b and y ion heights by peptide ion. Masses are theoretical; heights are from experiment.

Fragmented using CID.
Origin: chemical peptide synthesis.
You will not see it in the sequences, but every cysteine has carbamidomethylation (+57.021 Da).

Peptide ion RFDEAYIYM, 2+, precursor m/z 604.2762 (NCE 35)
304.177 1 = b2; 310.145 2 = b5++;
313.122 566 = y2; 391.677 6 = b6++;
419.204 4 = b3; 426.206 95 = y3;
448.219 111 = b7++; 529.751 638 = b8++;
548.246 30 = b4; 589.269 68 = y4;
619.283 51 = b5; 660.306 6 = y5;
782.347 167 = b6; 789.349 4 = y6;
895.431 1000 = b7; 904.376 1 = y7;
1051.444 1 = y8; 1058.494 221 = b8

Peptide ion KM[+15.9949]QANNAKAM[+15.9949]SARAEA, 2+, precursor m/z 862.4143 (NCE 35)
276.138 3 = b2; 404.196 1 = b3;
446.236 14 = y4; 451.729 1 = b8++;
475.233 3 = b4; 475.740 1 = y9++;
517.273 11 = y5; 589.276 6 = b5;
604.282 33 = b11++; 604.305 33 = y6;
625.301 2 = y12++; 639.800 3 = b12++;
703.319 10 = b6; 717.851 26 = b13++;
724.849 30 = y14++; 751.340 26 = y7;
753.369 42 = b14++; 774.356 12 = b7;
798.367 1000 = y15++; 817.891 112 = b15++;
822.377 225 = y8; 902.451 24 = b8;
950.472 33 = y9; 973.488 8 = b9;
1021.510 28 = y10; 1120.524 10 = b10;
1135.552 20 = y11; 1207.556 4 = b11;
1249.595 26 = y12; 1278.593 4 = b12;
1320.632 15 = y13; 1434.694 1 = b13;
1448.691 15 = y14; 1595.726 1 = y15

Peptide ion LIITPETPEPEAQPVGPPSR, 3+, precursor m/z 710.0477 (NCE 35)
227.175 129 = b2; 257.143 14 = y5++;
262.151 71 = y2; 340.259 72 = b3;
355.203 645 = y7++; 359.204 76 = y3;
419.233 119 = y8++; 441.307 678 = b4;
454.751 154 = y9++; 456.257 464 = y4;
513.278 470 = y5; 519.272 108 = y10++;
538.360 115 = b5; 567.799 388 = y11++;
612.346 226 = y6; 632.320 152 = y12++;
667.403 611 = b6; 680.846 1000 = y13++;
731.370 269 = y14++; 768.450 536 = b7;
837.458 457 = y8; 844.418 599 = y16++;
865.503 236 = b8; 894.942 221 = y17++;
908.495 212 = y9; 951.484 496 = y18++;
994.546 355 = b9; 1008.026 256 = y19++;
1037.537 116 = y10; 1091.598 61 = b10;
1134.590 101 = y11; 1220.641 89 = b11;
1263.633 34 = y12; 1291.678 64 = b12;
1360.686 3 = y13; 1419.737 236 = b13;
1672.879 9 = b16

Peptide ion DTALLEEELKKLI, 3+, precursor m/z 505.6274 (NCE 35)
187.144 2 = y3++; 217.082 134 = b2;
245.186 116 = y2; 251.192 2 = y4++;
288.119 73 = b3; 307.734 12 = y5++;
372.255 18 = y6++; 373.281 35 = y3;
401.203 90 = b4; 436.776 89 = y7++;
501.376 2 = y4; 514.287 23 = b5;
557.840 618 = y9++; 614.382 523 = y10++;
614.460 523 = y5; 635.848 4 = b11++;
643.330 16 = b6; 649.900 1000 = y11++;
692.390 25 = b12++; 700.424 10 = y12++;
743.503 6 = y6; 772.372 2 = b7;
872.545 3 = y7; 901.415 1 = b8;
1001.588 1 = y8; 1114.672 1 = y9;
1142.594 1 = b10; 1270.689 1 = b11

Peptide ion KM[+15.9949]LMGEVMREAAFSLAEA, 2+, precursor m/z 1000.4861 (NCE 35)
290.135 7 = y3; 389.222 8 = b3;
403.219 14 = y4; 490.251 36 = y5;
520.262 18 = b4; 577.284 37 = b5;
598.292 16 = y11++; 611.293 37 = b10++;
637.319 19 = y6; 646.812 23 = b11++;
682.330 51 = b12++; 706.326 37 = b6;
708.356 17 = y7; 712.348 39 = y13++;
755.864 97 = b13++; 779.393 58 = y8;
799.380 141 = b14++; 805.395 50 = b7;
806.379 82 = y15++; 855.922 322 = b15++;
862.921 41 = y16++; 891.441 493 = b16++;
908.436 50 = y9; 936.435 128 = b8;
936.439 128 = y17++; 955.962 1000 = b17++;
1064.537 64 = y10; 1092.536 36 = b9;
1195.578 45 = y11; 1221.579 45 = b10;
1292.616 62 = b11; 1294.646 65 = y12;
1363.653 124 = b12; 1423.689 40 = y13;
1480.710 62 = y14; 1510.721 99 = b13;
1597.754 14 = b14; 1611.750 20 = y15;
1710.838 6 = b15; 1724.835 38 = y16;
1781.875 1 = b16; 1871.870 14 = y17;
1910.917 2 = b17

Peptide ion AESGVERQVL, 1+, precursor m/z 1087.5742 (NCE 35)
345.140 1 = b4; 444.209 14 = b5;
515.330 161 = y4; 573.251 9 = b6;
644.373 9 = y5; 729.353 190 = b7;
743.441 6 = y6; 800.462 35 = y7;
857.411 91 = b8; 887.495 1000 = y8;
956.480 147 = b9; 1016.537 10 = y9

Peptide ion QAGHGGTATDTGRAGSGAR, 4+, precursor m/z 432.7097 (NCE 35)
152.092 14 = y3++; 175.119 75 = y1;
195.608 5 = y4++; 197.595 1 = b4++;
200.103 10 = b2; 224.119 3 = y5++;
244.468 1 = y8+++; 254.617 11 = b6++;
257.124 26 = b3; 259.638 5 = y6++;
303.178 14 = y3; 305.141 16 = b7++;
316.493 23 = y10+++; 340.659 43 = b8++;
350.176 219 = y11+++; 366.199 228 = y8++;
373.855 154 = y12+++; 390.210 25 = y4;
391.183 25 = b9++; 394.183 32 = b4;
407.537 58 = y13+++; 416.723 846 = y9++;
427.869 2 = b14+++; 445.552 20 = y15+++;
446.876 13 = b15+++; 447.231 13 = y5;
448.696 71 = b10++; 451.205 18 = b5;
474.236 843 = y10++; 491.238 255 = y16+++;
494.894 11 = b17+++; 499.220 21 = b11++;
508.226 9 = b6; 510.245 187 = y17+++;
518.268 29 = y6; 518.573 29 = b18+++;
524.760 1000 = y11++; 527.731 30 = b12++;
533.924 130 = y18+++; 560.279 379 = y12++;
605.782 5 = b13++; 609.274 10 = b7;
610.803 153 = y13++; 639.313 82 = y14++;
641.300 2 = b14++; 667.824 103 = y15++;
669.811 2 = b15++; 674.369 1 = y7;
680.311 15 = b8; 731.391 1 = y8;
736.353 2 = y16++; 764.864 2 = y17++;
781.359 2 = b9; 896.386 1 = b10

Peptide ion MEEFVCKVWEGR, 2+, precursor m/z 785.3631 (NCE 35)
232.140 85 = y2; 261.090 102 = b2;
361.183 99 = y3; 387.716 10 = y6++;
390.133 147 = b3; 462.701 14 = b7++;
467.732 45 = y7++; 512.236 24 = b8++;
517.266 138 = y8++; 537.201 122 = b4;
547.262 703 = y4; 590.800 345 = y9++;
605.275 8 = b9++; 636.270 112 = b5;
646.331 730 = y5; 655.322 662 = y10++;
669.797 19 = b10++; 698.307 37 = b11++;
719.843 101 = y11++; 774.426 247 = y6;
796.300 34 = b6; 924.395 52 = b7;
934.456 1000 = y7; 1023.464 329 = b8;
1033.525 406 = y8; 1180.593 226 = y9;
1209.543 79 = b9; 1309.636 97 = y10;
1338.586 201 = b10; 1395.607 11 = b11;
1438.678 18 = y11

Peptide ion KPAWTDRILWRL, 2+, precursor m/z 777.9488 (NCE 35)
226.155 13 = b2; 288.203 13 = y2;
297.192 5 = b3; 350.177 6 = b6++;
428.779 69 = y6++; 474.282 43 = y3;
483.271 24 = b4; 486.293 2 = y7++;
536.817 15 = y8++; 541.311 18 = b9++;
584.319 34 = b5; 587.366 76 = y4;
634.351 47 = b10++; 665.375 463 = y10++;
699.346 526 = b6; 700.450 265 = y5;
712.401 1000 = b11++; 855.447 57 = b7;
856.552 433 = y6; 968.531 14 = b8;
971.578 16 = y7; 1072.626 9 = y8;
1081.615 29 = b9; 1258.705 9 = y9;
1267.695 46 = b10; 1329.743 8 = y10;
1426.795 10 = y11

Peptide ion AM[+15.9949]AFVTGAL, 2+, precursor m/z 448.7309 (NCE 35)
132.102 84 = y1; 203.139 35 = y2;
219.080 74 = b2; 260.160 53 = y3;
290.117 18 = b3; 361.208 599 = y4;
437.185 154 = b4; 460.277 114 = y5;
536.254 1000 = b5; 607.345 239 = y6;
637.301 123 = b6; 678.382 18 = y7;
694.323 94 = b7; 765.360 592 = b8

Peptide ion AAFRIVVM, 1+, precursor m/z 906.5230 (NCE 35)
290.150 31 = b3; 348.195 2 = y3;
446.251 342 = b4; 559.335 109 = b5;
617.380 83 = y5; 658.404 308 = b6;
757.472 1000 = b7; 764.449 55 = y6;
835.486 27 = y7

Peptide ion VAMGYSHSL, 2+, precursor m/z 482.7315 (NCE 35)
171.113 214 = b2; 219.134 62 = y2;
302.153 96 = b3; 303.648 27 = y5++;
332.158 19 = y6++; 356.193 75 = y3;
359.175 131 = b4; 397.679 1000 = y7++;
433.197 163 = y8++; 443.225 332 = y4;
522.238 84 = b5; 606.288 158 = y5;
609.270 18 = b6; 663.310 643 = y6;
746.329 36 = b7; 794.350 896 = y7;
833.361 82 = b8; 865.387 110 = y8

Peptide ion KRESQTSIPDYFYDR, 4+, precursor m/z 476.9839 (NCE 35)
138.753 1 = b3+++; 143.105 1 = b2++;
167.764 1 = b4+++; 175.119 52 = y1;
227.108 66 = y3++; 244.133 4 = b6+++;
251.143 8 = b4++; 273.144 2 = b7+++;
285.203 4 = b2; 290.146 85 = y2;
300.642 234 = y4++; 310.838 20 = b8+++;
315.172 18 = b5++; 343.189 30 = b9+++;
381.532 43 = b10+++; 382.174 183 = y5++;
409.212 35 = b7++; 414.246 70 = b3;
435.886 120 = b11+++; 453.209 924 = y3;
465.754 1000 = b8++; 484.909 185 = b12+++;
488.214 105 = y7++; 501.278 11 = b4;
514.280 32 = b9++; 539.263 65 = b13+++;
571.794 492 = b10++; 577.606 30 = b14+++;
588.272 20 = y9++; 592.944 21 = y14+++;
600.278 242 = y4; 629.337 78 = b5;
653.325 734 = b11++; 726.859 134 = b12++;
730.384 4 = b6; 746.341 4 = y12++;
763.341 36 = y5; 808.391 9 = b13++;
817.416 3 = b7; 878.368 6 = y6;
930.500 3 = b8; 975.421 1 = y7;
1027.553 1 = b9; 1088.505 1 = y8;
1175.537 1 = y9